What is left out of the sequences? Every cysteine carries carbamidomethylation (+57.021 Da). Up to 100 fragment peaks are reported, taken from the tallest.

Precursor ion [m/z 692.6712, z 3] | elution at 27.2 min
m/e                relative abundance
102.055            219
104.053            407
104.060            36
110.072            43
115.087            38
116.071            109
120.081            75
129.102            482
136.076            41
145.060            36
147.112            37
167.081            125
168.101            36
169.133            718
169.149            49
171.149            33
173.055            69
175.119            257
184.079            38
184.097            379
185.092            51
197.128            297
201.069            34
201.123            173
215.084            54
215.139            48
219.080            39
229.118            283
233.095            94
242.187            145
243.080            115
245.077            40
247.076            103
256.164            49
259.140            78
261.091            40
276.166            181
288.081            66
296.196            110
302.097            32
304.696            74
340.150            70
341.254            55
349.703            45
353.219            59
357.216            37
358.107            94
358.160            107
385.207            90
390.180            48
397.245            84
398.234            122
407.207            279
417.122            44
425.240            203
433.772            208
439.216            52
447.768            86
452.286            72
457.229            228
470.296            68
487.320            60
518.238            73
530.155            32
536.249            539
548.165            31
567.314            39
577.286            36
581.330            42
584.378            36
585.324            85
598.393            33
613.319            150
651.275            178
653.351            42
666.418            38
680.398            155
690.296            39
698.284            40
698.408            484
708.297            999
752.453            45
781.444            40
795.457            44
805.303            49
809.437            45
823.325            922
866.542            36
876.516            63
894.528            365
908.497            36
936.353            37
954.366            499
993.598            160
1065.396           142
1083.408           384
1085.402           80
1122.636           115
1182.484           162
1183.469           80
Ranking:
* IKVEK[+100.0160]PVVEMDGDEMTR: 99%
Elemental formula: C87H146N22O32S2; Mass error: +0.1 ppm; Backbone bonds with an ion: 15 of 16; Taxon: Mus musculus; Order taken from the database: I1-K2
Peaks accounted for: 102.055 = immonium E, 104.053 = immonium M, 145.060 = int DG-CO, 169.133 = int PV-CO, 173.055 = int DG, 175.119 = y(1), 197.128 = int PV, 201.123 = int VE-CO, 215.084 = int MT-H2O, 219.080 = int MD-CO, 229.118 = int VE, 233.095 = int MT, 242.187 = b(2), 243.080 = int EM-H2O, 245.077 = int DE, 247.076 = int MD, 259.140 = y(2)-NH3, 261.091 = int EM, 276.166 = y(2), 288.081 = int DGD, 296.196 = int PVV, 302.097 = int GDE, 340.150 = int EK[+100.0160]-H2O, 341.254 = b(3), 358.160 = int EK[+100.0160], 390.180 = y(3)-NH3, 398.234 = b(6)^2, 407.207 = y(3), 417.122 = int DGDE, 425.240 = int K[+100.0160]PV, 439.216 = int VEK[+100.0160]-H2O, 447.768 = b(7)^2, 452.286 = b(4)-H2O, 457.229 = int VEK[+100.0160], 470.296 = b(4), 518.238 = y(4)-H2O, 536.249 = y(4), 585.324 = int KVEK[+100.0160], 651.275 = y(5), 680.398 = b(5)-H2O, 698.408 = b(5), 708.297 = y(6), 795.457 = b(6), 823.325 = y(7), 876.516 = b(7)-H2O, 894.528 = b(7), 936.353 = y(8)-H2O, 954.366 = y(8), 993.598 = b(8), 1065.396 = y(9)-H2O, 1083.408 = y(9), 1122.636 = b(9), 1182.484 = y(10)

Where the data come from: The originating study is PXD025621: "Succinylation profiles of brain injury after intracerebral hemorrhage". The material is from Mus musculus. Peptides were generated by digestion with trypsin. The instrument in this experiment was Q Exactive HF; ions were fragmented by HCD.